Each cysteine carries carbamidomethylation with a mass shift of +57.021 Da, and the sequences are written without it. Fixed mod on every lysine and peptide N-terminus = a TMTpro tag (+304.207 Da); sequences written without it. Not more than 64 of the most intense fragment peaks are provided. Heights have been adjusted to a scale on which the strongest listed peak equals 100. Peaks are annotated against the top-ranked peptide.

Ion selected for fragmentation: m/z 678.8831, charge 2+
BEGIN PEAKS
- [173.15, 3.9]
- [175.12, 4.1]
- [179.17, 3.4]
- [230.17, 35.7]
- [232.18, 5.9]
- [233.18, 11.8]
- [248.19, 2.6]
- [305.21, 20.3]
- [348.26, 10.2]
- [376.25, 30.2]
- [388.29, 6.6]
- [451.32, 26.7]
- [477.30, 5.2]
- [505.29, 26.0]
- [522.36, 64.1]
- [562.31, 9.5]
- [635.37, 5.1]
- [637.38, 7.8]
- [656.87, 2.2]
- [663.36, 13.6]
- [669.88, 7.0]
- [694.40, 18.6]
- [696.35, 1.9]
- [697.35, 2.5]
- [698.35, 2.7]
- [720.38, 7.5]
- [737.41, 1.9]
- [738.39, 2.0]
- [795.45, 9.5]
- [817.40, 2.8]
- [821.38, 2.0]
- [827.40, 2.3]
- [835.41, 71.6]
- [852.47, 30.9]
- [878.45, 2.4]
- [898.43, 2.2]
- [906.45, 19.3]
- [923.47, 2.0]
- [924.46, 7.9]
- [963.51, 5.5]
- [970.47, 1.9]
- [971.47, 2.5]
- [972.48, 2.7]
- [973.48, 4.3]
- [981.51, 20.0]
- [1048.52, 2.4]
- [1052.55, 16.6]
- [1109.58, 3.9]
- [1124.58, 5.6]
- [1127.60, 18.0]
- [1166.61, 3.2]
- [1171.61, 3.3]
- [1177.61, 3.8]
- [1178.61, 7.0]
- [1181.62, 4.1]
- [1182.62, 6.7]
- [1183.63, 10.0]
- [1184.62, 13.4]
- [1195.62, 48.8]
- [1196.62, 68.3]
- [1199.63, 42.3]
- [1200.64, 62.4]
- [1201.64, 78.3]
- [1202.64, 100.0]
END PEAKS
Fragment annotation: 451.32 y1; 522.36 y2; 637.38 y3; 694.40 y4; 795.45 y5; 852.47 y6; 981.51 y7; 376.25 b1; 505.29 b2; 562.31 b3; 663.36 b4; 720.38 b5; 835.41 b6; 906.45 b7; 963.51 y7-H2O; 817.40 b6-H2O; 348.26 a1; 477.30 a2; 635.37 a4; 878.45 a7; 669.88 precursor-H2O^2; 305.21 tag ion
Candidate: AEGTGDAK
Match probability: 99%
Elemental formula: C45[13C]14H99N11[15N]4O20
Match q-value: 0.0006
Source protein: High mobility group nucleosome-binding domain-containing protein 4 (HMGN4, O00479)
Species: Homo sapiens
Measured neutral mass: 1355.752 Da
Order taken from the database: none

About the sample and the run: organism=Homo sapiens. The peptides come from proteins digested with trypsin. The instrument was Orbitrap Exploris 480, and the fragmentation method was HCD.